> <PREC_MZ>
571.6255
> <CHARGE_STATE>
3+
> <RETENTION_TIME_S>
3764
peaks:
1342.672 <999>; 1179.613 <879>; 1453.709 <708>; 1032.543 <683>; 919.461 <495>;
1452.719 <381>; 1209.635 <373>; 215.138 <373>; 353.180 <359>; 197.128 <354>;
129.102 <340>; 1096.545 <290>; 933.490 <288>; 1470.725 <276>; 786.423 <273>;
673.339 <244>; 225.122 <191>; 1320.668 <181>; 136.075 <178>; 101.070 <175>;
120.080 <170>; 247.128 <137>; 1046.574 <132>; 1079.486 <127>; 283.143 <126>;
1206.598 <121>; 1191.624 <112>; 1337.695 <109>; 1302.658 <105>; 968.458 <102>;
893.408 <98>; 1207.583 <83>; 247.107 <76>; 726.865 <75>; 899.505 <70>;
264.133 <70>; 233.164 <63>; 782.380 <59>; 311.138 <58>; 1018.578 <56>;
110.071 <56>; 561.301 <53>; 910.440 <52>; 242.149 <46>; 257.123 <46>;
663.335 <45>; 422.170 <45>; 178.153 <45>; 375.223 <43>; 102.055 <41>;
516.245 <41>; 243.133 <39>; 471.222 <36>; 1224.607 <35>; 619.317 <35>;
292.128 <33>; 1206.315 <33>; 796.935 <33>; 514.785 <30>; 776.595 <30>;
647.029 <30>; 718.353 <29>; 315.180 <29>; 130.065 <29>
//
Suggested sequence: ELQYFISRDWKLD, 99%
Mods: none | Chemical formula: C80H117N19O23 | Calculated mass: 1711.8570 Da | Share of listed intensity explained: 61% | Cleavages seen: 8 of 12 | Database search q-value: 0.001 | Protein match: Golgi apparatus protein 1 (GLG1, A0AAA9SE43) | Stretches of unproven order: E1-L2, S7-D9, L12-D13
Fragment matches: 247.128 -> y2 | 375.223 -> y3 | 561.301 -> y4 | 919.461 -> y7 | 1032.543 -> y8 | 1179.613 -> y9 | 1342.672 -> y10 | 1470.725 -> y11 | 243.133 -> b2 | 1452.719 -> y11-18 | 1453.709 -> y11-17 | 726.865 -> y11-18(2+) | 225.122 -> b2-18 | 353.180 -> b3-18 | 516.245 -> b4-18 | 102.055 -> a1 | 215.138 -> a2 | 242.149 -> int LQ | 264.133 -> int QY-28 | 283.143 -> int YF-28 | 292.128 -> int QY | 311.138 -> int YF | 315.180 -> int WK | 101.070 -> Q immonium | 120.080 -> F immonium | 136.075 -> Y immonium

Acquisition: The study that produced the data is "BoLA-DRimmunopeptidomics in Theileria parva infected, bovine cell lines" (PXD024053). Material from Bos taurus was analysed. Immunopeptidomics of Theileria parva-infected bovine lymphocyte cell lines with defined BoLA genotypes, to identify parasite peptides presented by BoLA-I and BoLA-DR as candidate T-cell antigens. These runs hold BoLA-DR (ILA-21) eluted peptides from individual cell lines, split into pooled odd and even HPLC fractions. Protease: none.